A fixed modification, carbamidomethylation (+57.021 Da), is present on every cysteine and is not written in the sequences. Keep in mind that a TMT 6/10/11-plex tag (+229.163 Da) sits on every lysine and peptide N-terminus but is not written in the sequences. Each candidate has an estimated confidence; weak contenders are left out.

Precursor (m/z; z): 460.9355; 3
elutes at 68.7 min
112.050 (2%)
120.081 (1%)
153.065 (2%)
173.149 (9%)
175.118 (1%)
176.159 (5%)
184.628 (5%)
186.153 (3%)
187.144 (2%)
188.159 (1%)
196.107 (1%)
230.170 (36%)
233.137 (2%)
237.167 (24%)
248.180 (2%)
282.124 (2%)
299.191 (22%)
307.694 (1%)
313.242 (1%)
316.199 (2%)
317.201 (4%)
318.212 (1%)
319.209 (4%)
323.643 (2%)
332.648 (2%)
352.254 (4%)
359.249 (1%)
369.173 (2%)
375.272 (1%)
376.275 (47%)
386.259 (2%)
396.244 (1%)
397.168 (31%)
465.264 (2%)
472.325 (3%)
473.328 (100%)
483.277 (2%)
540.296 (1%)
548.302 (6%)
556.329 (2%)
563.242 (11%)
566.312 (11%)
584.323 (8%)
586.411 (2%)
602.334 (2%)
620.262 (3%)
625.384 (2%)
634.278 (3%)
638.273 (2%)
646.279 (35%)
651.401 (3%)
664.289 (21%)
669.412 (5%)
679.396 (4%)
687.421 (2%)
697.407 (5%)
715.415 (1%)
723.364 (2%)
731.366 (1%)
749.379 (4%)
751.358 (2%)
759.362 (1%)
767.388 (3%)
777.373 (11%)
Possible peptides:
#1 S[Phospho]PSTLLPK	almost certain
Modifications: phosphorylation on S1 | Formula: C54[13C]8H108N11[15N]2O19P | Calculated mass: 1379.7831 Da | Intensity explained: 62% | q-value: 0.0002 | Protein's organism: Homo sapiens
Explained peaks:
cleaved tag: 230.170
y2²⁺: 237.167
y1-NH3: 359.249
a1: 369.173
y1: 376.275
b2-H3PO4: 396.244
b1: 397.168
y2: 473.328
b3-H3PO4: 483.277
b3-H2O: 563.242
b4-H3PO4: 584.323
y3: 586.411
b4-H2O: 664.289
b5-H3PO4: 697.407
b5-H2O: 777.373

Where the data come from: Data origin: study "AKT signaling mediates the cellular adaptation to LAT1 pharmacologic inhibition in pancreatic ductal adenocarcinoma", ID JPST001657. The sample was sourced from Homo sapiens. The proteins underwent trypsin digestion. Note that the instrument was Q Exactive.